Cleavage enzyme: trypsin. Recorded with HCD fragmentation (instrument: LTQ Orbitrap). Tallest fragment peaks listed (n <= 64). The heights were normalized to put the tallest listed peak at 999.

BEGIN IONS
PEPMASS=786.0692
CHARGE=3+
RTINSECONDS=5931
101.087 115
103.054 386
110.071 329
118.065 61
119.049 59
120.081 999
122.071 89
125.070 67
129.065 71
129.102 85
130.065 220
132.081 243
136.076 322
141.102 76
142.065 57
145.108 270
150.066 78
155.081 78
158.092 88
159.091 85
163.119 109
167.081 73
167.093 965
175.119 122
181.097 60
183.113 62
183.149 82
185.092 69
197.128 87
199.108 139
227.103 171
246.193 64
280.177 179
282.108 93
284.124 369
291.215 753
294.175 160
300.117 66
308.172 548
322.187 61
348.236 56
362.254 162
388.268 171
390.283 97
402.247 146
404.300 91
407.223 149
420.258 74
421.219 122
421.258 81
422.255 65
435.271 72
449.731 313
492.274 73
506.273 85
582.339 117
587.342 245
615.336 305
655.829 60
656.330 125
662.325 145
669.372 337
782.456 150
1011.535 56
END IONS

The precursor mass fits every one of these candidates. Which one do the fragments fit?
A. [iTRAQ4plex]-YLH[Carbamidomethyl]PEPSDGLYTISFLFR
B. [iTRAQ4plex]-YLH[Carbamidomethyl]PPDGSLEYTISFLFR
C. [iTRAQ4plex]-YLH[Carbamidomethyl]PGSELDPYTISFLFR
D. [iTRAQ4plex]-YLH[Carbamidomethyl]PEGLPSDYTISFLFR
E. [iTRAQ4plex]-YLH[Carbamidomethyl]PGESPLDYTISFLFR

Answer: D
Count of matched b and y ions: 11 for A, 10 for B, 10 for C, 14 for D and 11 for E.

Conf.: good, 90%
Annotation: immonium F = 120.081; b1 = 308.172; internal PEG = 284.124; y5 = 669.372; immonium H = 110.071; immonium Y = 136.076; b6++ = 449.731; b3 = 615.336; tag ion = 145.108; a3 = 587.342; a1 = 280.177; internal PE = 227.103; y6 = 782.456; internal PE-CO = 199.108; y1 = 175.119; b5++ = 421.219; y4 = 582.339; internal PSD-H2O = 282.108; y1-NH3 = 158.092; b7++ = 506.273; b2 = 421.258; internal PS-H2O = 167.081; y3 = 435.271; internal PS = 185.092; internal PSD = 300.117; y2 = 322.187; b10++ = 655.829; b7 = 1011.535